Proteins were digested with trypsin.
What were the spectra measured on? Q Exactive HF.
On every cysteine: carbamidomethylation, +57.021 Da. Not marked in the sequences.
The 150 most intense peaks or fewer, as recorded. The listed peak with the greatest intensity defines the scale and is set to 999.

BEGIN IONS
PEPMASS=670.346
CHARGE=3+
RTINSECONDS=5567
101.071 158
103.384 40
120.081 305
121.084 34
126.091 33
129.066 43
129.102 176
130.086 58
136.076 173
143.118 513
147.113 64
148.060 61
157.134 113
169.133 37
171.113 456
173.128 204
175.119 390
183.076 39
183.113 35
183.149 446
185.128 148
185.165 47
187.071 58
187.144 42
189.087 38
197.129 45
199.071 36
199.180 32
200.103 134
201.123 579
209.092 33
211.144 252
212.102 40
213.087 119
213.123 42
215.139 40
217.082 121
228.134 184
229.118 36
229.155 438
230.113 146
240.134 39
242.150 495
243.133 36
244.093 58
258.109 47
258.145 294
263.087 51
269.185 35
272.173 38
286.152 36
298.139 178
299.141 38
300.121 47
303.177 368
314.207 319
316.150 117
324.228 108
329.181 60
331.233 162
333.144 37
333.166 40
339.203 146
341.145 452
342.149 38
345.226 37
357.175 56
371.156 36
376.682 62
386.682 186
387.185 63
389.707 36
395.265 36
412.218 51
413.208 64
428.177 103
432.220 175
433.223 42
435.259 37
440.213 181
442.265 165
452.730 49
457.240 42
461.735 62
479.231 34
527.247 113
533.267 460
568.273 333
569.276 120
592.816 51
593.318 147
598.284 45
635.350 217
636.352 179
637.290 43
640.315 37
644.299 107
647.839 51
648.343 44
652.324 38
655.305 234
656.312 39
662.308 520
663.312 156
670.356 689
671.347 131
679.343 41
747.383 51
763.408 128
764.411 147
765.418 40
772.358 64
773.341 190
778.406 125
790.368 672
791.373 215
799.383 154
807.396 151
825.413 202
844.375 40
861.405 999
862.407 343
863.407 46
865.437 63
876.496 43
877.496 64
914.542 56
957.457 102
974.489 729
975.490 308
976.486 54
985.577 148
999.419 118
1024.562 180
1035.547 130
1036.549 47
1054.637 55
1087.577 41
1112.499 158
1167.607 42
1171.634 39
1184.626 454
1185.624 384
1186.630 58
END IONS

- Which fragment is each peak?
  101.071 = immonium Q | 143.118 = a2+ | 157.134 = int LA-CO | 171.113 = b2+ | 173.128 = int LS-CO | 175.119 = y1+ | 183.113 = int LS-H2O | 183.149 = int PL-CO | 185.128 = int LA | 200.103 = int AQ | 201.123 = int LS | 211.144 = int PL | 213.087 = int PD | 228.134 = int QV | 230.113 = int QE-CO | 240.134 = b3-H2O+ | 244.093 = int DQ | 258.109 = int QE | 258.145 = b3+ | 286.152 = y2-NH3+ | 300.121 = int SPD | 303.177 = y2+ | 324.228 = int PLL | 339.203 = int QPL | 341.145 = int PDQ | 342.149 = int PDQ isotope | 386.682 = y6-H2O++ | 387.185 = y6-H2O++ isotope | 395.265 = int PLLA | 428.177 = int SPDQ | 432.220 = y3+ | 433.223 = y3+ isotope | 440.213 = int PDQV | 479.231 = y8-NH3++ | 533.267 = y4+ | 568.273 = int PDQVQ | 569.276 = int PDQVQ isotope | 592.816 = y10++ | 598.284 = b6+ | 644.299 = y5-H2O+ | 647.839 = y11-H2O++ | 648.343 = y11-H2O++ isotope | 662.308 = y5+ | 663.312 = y5+ isotope | 679.343 = b7-H2O+ | 772.358 = y6-H2O+ | 773.341 = y6-NH3+ | 790.368 = y6+ | 791.373 = y6+ isotope | 807.396 = b8-H2O+ | 825.413 = b8+ | 844.375 = y7-NH3+ | 861.405 = y7+ | 862.407 = y7+ isotope | 863.407 = y7+ 2nd isotope | 957.457 = y8-NH3+ | 974.489 = y8+ | 975.490 = y8+ isotope | 976.486 = y8+ 2nd isotope | 1035.547 = b10+ | 1036.549 = b10+ isotope | 1087.577 = y9+ | 1167.607 = y10-NH3+ | 1184.626 = y10+ | 1185.624 = y10+ isotope | 1186.630 = y10+ 2nd isotope

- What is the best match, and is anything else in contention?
  GLSPDQVQPLLAQETEQR - almost certain, 99%

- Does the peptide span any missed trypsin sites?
  No site was missed.

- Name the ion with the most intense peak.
  The signal at m/z 861.405 corresponds to y7+, namely the last 7 residues (AQETEQR), charge 1+.

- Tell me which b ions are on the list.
  b2, b3, b6, b8 and b10.